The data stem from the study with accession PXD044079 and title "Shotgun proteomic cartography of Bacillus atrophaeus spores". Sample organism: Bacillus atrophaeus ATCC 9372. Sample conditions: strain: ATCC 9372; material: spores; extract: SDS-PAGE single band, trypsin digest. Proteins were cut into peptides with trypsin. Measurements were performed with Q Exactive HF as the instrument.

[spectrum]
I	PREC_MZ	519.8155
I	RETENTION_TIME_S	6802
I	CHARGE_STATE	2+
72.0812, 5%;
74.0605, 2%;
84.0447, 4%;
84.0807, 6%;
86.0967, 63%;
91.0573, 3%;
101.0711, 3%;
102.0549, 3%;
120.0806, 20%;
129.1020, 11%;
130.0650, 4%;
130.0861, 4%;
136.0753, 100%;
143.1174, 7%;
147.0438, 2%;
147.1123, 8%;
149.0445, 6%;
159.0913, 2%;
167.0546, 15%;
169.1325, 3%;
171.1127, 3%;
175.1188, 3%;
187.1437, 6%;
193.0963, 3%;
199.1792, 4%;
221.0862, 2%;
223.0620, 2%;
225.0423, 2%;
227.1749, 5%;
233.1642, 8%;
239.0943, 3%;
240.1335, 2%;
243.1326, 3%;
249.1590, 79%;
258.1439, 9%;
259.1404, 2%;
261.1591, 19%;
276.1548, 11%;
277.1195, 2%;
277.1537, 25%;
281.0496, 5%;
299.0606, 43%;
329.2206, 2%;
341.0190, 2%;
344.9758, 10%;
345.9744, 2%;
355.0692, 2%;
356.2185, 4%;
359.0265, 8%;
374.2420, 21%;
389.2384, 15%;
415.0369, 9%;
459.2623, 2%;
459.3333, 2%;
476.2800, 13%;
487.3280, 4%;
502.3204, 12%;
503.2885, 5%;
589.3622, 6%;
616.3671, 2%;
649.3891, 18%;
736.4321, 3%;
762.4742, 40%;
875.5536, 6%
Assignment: YLLFLLEK
Match confidence: 99%
Molecular formula: C53H83N9O12 | Precursor error: +0.3 ppm | Explained intensity: 73% | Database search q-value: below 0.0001 | From protein: NAD(FAD) dehydrogenase (BATR1942_12820, A0ABM5M085) | Position in protein: 310-317 | Organism: Bacillus atrophaeus
Peak identities: E-18 immonium 84.04, K-17 immonium 84.08, L/I immonium 86.10, E immonium 102.05, F immonium 120.08, y1-18 129.10, y1-17 130.09, Y immonium 136.08, y1 147.11, int(LL-28) 199.18, int(LL) 227.17, int(LF-28) 233.16, int(LE) 243.13, a2 249.16, y2-18 258.14, b2-18 259.14, int(LF) 261.16, y2 276.15, b2 277.15, int(LLE) 356.22, int(LLF) 374.24, y3 389.24, int(LLFL) 487.33, y4 502.32, int(FLLE) 503.29, y5 649.39, y6 762.47, y7 875.55